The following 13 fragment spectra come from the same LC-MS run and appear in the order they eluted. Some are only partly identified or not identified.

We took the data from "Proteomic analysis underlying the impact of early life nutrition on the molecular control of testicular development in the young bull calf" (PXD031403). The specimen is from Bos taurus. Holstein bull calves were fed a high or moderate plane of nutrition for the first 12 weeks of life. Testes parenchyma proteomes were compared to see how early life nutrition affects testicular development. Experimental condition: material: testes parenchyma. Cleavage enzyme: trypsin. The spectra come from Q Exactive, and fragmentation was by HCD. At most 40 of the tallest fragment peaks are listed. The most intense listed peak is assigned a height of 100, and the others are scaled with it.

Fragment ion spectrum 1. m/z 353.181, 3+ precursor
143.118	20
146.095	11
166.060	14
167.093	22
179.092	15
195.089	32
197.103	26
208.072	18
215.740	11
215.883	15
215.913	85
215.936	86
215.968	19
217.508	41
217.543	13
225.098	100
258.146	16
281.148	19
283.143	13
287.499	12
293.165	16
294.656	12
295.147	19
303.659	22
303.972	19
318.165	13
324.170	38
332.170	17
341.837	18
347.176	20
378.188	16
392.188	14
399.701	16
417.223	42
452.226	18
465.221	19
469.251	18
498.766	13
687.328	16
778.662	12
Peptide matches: {"SHGLGHGHQK": "99%"}
Assigned peaks: 197.103 [a2], 225.098 [b2], 258.146 [y2-17], 295.147 [b6^2], 303.659 [y5^2], 324.170 [y9^3], 332.170 [y6^2], 347.176 [parent-18^3], 392.188 [b8^2], 417.223 [y8^2], 452.226 [b5], 469.251 [y4]

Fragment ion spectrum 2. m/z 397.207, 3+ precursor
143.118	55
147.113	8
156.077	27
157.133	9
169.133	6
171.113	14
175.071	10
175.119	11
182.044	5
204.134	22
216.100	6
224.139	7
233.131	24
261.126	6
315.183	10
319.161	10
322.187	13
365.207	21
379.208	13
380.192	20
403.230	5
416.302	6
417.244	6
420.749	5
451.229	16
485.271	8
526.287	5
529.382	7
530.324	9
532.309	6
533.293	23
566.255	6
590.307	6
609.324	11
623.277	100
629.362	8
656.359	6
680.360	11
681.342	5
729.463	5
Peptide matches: {"DSEEAEIIRK": "90%"}
Assigned peaks: 147.113 [y1], 175.071 [a2], 416.302 [y3], 420.749 [y7-18^2], 485.271 [y8-18^2], 529.382 [y4], 729.463 [y6]

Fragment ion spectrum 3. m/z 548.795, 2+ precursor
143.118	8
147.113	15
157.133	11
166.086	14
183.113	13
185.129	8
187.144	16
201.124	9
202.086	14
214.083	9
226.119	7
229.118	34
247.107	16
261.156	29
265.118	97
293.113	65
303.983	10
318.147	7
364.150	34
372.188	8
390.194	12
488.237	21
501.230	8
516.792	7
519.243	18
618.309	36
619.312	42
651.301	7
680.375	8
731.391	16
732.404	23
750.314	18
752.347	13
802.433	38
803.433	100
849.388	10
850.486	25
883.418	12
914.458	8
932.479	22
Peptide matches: {"VM(ox)AVELGPHK": "90%"}
Assigned peaks: 147.113 [y1], 183.113 [b2-64], 247.107 [b2], 318.147 [b3], 516.792 [parent-64^2], 680.375 [y6], 850.486 [y8], 932.479 [b9-18]

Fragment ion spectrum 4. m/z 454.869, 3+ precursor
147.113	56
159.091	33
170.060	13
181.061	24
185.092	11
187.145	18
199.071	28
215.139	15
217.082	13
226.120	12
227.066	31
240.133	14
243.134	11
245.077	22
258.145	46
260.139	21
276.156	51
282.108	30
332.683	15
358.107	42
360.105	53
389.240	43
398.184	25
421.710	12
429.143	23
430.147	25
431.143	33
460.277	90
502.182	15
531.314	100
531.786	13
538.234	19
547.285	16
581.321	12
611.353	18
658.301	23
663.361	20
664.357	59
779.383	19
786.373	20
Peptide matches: {"TWPQYC(cam)QHDK": "60%"}
Assigned peaks: 147.113 [y1], 159.091 [immonium W], 260.139 [a2], 538.234 [y8^2], 658.301 [b5-18]

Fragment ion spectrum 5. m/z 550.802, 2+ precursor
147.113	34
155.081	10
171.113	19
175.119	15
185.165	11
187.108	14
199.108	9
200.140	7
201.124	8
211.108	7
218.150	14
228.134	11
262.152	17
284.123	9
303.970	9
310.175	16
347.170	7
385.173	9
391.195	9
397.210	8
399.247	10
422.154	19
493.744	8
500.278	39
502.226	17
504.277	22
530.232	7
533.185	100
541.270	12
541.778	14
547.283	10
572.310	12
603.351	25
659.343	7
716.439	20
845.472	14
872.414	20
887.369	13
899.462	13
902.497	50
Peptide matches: {"TPGELVLESR": "99%"}
Assigned peaks: 171.113 [a2], 175.119 [y1], 199.108 [b2], 228.134 [a3], 262.152 [y2], 284.123 [int PGE], 385.173 [b4], 391.195 [y3], 397.210 [int PGEL], 500.278 [y9^2], 504.277 [y4], 603.351 [y5], 716.439 [y6], 845.472 [y7], 902.497 [y8]

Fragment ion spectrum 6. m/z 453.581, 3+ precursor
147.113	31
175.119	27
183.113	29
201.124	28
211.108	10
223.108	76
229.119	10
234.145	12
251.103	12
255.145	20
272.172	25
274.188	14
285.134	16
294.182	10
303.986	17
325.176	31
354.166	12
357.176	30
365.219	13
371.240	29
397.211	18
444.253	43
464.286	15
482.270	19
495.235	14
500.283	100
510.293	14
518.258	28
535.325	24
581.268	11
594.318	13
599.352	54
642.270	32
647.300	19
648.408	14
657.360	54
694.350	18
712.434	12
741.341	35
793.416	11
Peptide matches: {"IRVTELEDEVR": "99%"}
Assigned peaks: 175.119 [y1], 274.188 [y2], 518.258 [y4], 599.352 [b5], 647.300 [y5], 712.434 [b6]
Likely interfering peptide: QEIAVAFK, charge 2, m/z 453.26; its peaks: 147.113 [y1], 294.182 [y2], 365.219 [y3], 464.286 [y4], 535.325 [y5], 648.408 [y6]

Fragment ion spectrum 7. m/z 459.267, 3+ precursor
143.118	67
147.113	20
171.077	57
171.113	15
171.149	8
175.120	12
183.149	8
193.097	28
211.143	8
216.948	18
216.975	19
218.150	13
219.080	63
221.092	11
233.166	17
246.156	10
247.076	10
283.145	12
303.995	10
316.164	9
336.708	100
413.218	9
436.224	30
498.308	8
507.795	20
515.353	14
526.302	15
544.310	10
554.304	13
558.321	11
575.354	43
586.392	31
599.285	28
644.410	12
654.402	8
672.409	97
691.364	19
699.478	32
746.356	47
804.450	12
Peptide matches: {"IFTPLLHHIER": "90%"}
Assigned peaks: 175.120 [y1], 233.166 [a2], 507.795 [y8^2], 554.304 [y4], 558.321 [y9^2], 691.364 [y5], 804.450 [y6]

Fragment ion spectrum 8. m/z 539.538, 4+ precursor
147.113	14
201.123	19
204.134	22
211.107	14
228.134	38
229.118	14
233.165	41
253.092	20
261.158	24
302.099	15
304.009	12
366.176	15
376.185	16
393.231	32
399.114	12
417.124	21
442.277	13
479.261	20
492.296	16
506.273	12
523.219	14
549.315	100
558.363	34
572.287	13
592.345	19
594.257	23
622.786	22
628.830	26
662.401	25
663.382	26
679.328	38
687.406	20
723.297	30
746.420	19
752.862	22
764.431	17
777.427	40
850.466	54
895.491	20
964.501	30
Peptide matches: {"DHVYLQLHHLPPAQLAM(ox)R": "60%"}
Assigned peaks: 253.092 [b2], 442.277 [y4-64], 506.273 [y4], 572.287 [b9^2], 628.830 [b10^2]

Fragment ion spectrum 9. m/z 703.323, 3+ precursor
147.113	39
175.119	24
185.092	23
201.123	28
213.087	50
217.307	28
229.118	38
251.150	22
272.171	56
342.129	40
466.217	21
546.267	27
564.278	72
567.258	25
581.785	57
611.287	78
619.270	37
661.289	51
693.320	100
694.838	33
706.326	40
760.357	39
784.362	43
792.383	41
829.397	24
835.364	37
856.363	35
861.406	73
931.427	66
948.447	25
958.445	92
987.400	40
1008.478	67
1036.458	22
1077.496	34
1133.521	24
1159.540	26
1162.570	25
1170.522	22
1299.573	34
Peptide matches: {"M(ox)HSPQTSAMLFTVDNEAGR": "90%"}
Assigned peaks: 175.119 [y1], 546.267 [y5], 661.289 [y6], 760.357 [y7], 856.363 [b8], 861.406 [y8], 987.400 [b9], 1008.478 [y9]

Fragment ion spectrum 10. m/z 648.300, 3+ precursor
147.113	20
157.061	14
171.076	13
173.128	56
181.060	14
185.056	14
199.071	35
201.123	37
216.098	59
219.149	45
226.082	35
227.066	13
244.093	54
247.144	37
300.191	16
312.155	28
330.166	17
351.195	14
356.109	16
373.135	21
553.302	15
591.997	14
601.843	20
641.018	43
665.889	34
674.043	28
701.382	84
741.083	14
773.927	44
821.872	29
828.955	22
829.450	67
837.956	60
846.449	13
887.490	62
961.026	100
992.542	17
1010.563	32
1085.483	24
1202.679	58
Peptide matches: {"NSVFEGIYHEQEEYAK": "60%"}
Assigned peaks: 147.113 [y1], 185.056 [b2-17], 201.123 [y2-17], 821.872 [y13^2]

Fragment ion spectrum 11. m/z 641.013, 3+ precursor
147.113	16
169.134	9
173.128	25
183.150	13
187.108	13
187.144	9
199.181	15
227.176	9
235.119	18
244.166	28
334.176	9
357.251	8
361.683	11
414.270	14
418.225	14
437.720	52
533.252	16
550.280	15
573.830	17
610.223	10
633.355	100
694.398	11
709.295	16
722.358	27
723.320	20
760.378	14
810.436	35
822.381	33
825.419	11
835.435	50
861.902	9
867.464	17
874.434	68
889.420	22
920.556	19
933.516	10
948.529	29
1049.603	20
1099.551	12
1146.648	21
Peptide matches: {"HQQQSILLVPM(ox)DTPGIK": "90%"}
Assigned peaks: 147.113 [y1], 361.683 [b6^2], 414.270 [y4], 418.225 [b7^2], 437.720 [y8^2], 722.358 [b6], 810.436 [y8-64], 835.435 [b7], 874.434 [y8], 948.529 [b8]

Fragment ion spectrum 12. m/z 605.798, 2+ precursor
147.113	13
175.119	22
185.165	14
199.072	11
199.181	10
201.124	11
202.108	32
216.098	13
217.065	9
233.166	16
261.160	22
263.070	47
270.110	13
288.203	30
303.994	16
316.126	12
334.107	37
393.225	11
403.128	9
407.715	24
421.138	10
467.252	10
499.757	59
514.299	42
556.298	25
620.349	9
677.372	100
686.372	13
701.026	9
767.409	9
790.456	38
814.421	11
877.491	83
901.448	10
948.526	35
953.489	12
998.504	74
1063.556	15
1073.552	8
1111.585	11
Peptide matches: {"M(ox)DASLGNLFAR": "99%"}
Assigned peaks: 175.119 [y1], 199.072 [b2-64], 201.124 [int SL], 233.166 [int LF-28], 261.160 [int LF], 263.070 [b2], 270.110 [b3-64], 334.107 [b3], 393.225 [y3], 403.128 [b4-18], 421.138 [b4], 620.349 [y5], 677.372 [y6], 790.456 [y7], 877.491 [y8], 948.526 [y9], 1063.556 [y10]
Likely interfering peptide: GGNSQFLLPSHYPEIR, charge 3, m/z 605.65; its peaks: 288.203 [y2], 316.126 [b4], 514.299 [y4], 814.421 [y6], 901.448 [y7], 998.504 [y8], 1111.585 [y9]

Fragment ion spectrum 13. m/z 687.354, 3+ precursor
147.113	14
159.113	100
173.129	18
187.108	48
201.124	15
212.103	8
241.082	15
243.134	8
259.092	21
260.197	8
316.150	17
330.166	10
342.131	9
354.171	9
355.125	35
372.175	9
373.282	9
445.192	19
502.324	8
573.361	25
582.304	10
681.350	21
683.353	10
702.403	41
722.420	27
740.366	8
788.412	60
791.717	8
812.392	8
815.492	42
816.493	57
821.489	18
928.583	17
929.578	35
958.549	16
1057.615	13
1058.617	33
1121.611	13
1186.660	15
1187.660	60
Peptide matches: {"QENLPDEIYHVYSLALR": "90%"}
Assigned peaks: 241.082 [b2-17], 342.131 [int PDE], 355.125 [b3-17], 681.350 [parent-18^3], 722.420 [y6], 788.412 [y13^2], 821.489 [y7], 958.549 [y8], 1121.611 [y9]
Likely interfering peptide: SVEELLEAELLK, charge 2, m/z 686.88; its peaks: 147.113 [y1], 187.108 [b2], 260.197 [y2], 316.150 [b3], 373.282 [y3], 445.192 [b4], 502.324 [y4], 573.361 [y5], 702.403 [y6], 815.492 [y7], 1057.615 [y9], 1186.660 [y10]